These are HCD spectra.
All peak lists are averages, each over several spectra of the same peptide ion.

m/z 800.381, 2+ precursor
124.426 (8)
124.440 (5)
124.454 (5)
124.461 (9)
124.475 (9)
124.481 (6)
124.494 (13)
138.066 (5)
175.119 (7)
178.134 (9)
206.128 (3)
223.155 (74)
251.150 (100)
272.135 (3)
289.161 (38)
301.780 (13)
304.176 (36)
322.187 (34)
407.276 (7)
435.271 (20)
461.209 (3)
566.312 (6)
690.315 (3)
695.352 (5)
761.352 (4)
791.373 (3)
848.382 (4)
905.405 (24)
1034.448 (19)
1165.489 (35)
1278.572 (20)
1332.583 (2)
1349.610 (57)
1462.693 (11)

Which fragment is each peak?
{"y1": 175.119, "y2": 289.161, "y4": 461.209, "y6": 690.315, "y7": 761.352, "y8": 848.382, "y9": 905.405, "y10": 1034.448, "y11": 1165.489, "y12": 1278.572, "y13": 1349.610, "y14": 1462.693, "b2": 251.150, "b3": 322.187, "b4": 435.271, "b5": 566.312, "b6": 695.352, "y2-NH3": 272.135, "y13-NH3": 1332.583, "b3-H2O": 304.176, "a2": 223.155, "a4": 407.276, "prec-H2O 2+": 791.373}

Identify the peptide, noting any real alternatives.
HLAIMEGSATQGDNR
Est. probability: 99%

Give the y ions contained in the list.
y1, y2, y4, y6, y7, y8, y9, y10, y11, y12, y13 and y14.

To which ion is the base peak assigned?
The m/z 251.150 peak is b2, meaning the first 2 residues (HL), charge 1+.